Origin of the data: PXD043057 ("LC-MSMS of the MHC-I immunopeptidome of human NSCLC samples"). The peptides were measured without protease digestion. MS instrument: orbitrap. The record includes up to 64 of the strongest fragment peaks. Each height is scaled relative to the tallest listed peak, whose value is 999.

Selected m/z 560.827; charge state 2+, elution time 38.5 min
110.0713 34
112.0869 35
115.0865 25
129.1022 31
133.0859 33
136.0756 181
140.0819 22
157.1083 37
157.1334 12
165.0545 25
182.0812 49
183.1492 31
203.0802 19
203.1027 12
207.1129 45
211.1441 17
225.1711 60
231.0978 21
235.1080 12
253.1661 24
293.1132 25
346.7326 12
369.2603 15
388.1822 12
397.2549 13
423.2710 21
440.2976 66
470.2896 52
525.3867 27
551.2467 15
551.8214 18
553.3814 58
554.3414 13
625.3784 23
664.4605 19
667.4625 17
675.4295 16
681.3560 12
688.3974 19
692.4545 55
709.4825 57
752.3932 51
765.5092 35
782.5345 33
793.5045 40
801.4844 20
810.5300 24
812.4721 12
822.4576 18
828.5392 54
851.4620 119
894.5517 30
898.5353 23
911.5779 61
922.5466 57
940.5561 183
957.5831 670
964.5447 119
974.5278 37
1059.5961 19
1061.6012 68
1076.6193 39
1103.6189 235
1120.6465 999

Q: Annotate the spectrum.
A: 182.0812 -> y1 +Y; 681.3560 -> y5; 752.3932 -> y6 +A; 851.4620 -> y7 +V; 964.5447 -> y8 +L; 369.2603 -> b3 +RLV; 440.2976 -> b4 +A; 553.3814 -> b5 +I; 709.4825 -> b6 +R; 810.5300 -> b7 +T; 470.2896 -> b8^2+ +E; 293.1132 -> y2-H2O; 551.2467 -> y4-NH3; 253.1661 -> b2-NH3; 423.2710 -> b4-NH3; 692.4545 -> b6-NH3; 346.7326 -> b6-NH3^2+; 793.5045 -> b7-NH3; 397.2549 -> b7-NH3^2+; 922.5466 -> b8-NH3; 525.3867 -> a5; 782.5345 -> a7; 551.8214 -> parent-H2O^2+; 1120.6465 -> parent; 112.0869 -> immonium R-NH3; 136.0756 -> immonium Y

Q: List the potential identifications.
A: RLVAIRTEY
Chance of being right: 99%

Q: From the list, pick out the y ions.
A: y1, y5, y6, y7 and y8.

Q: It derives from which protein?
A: Plectin (PLEC, Q15149), residues 617 to 625.

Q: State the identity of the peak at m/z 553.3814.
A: m/z: 553.3814 | Ion: b5 | Description: the first 5 residues (RLVAI), charge 1+

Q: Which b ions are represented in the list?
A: b3, b4, b5, b6, b7 and b8.